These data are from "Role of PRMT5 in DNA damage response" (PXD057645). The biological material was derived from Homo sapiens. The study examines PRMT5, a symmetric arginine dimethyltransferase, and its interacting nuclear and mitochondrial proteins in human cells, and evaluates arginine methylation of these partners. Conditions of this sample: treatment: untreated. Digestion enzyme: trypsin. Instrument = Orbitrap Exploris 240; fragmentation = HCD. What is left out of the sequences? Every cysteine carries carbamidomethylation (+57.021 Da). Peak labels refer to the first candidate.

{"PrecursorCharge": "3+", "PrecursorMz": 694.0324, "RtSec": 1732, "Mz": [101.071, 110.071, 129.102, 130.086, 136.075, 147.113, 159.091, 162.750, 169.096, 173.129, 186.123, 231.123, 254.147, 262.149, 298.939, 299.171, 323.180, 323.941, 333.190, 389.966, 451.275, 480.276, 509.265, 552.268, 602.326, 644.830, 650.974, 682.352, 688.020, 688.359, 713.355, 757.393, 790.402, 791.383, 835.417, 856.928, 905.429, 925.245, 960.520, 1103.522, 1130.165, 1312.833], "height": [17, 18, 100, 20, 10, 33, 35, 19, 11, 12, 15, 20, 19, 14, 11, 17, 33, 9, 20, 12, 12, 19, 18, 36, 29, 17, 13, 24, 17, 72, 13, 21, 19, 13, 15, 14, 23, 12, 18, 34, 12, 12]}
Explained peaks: 147.113 (y1 +K), 333.190 (y2 +W), 602.326 (y5 +PAT), 790.402 (y7 +ST), 905.429 (y8 +D), 1103.522 (y10 +PT), 552.268 (y10++), 644.830 (y12++ +GK), 713.355 (y13++ +H), 299.171 (b3 +QGL), 129.102 (y1-H2O), 130.086 (y1-NH3), 509.265 (b5-H2O), 960.520 (b9-NH3), 480.276 (b9-H2O++), 101.071 (a1), 688.020 (p-H2O+++), 688.359 (p-NH3+++), 169.096 (int. PA), 186.123 (int. GK), 323.180 (int. KHG), 451.275 (int. KHGK), 110.071 (Imm-H), 159.091 (Imm-W)
Possible peptides:
#1 QGLLDKHGKPTDSTPATWK: firm, 99%
Mods: none
Calculated monoisotopic mass: 2079.0749 Da
Precursor error: +0.2 ppm
Taxon: Homo sapiens
Neutral mass: 2079.075 Da
Residues whose order the peaks leave open: Q1-L3, L4-K6, G8-K9, P10-T11, S13-T14, P15-T17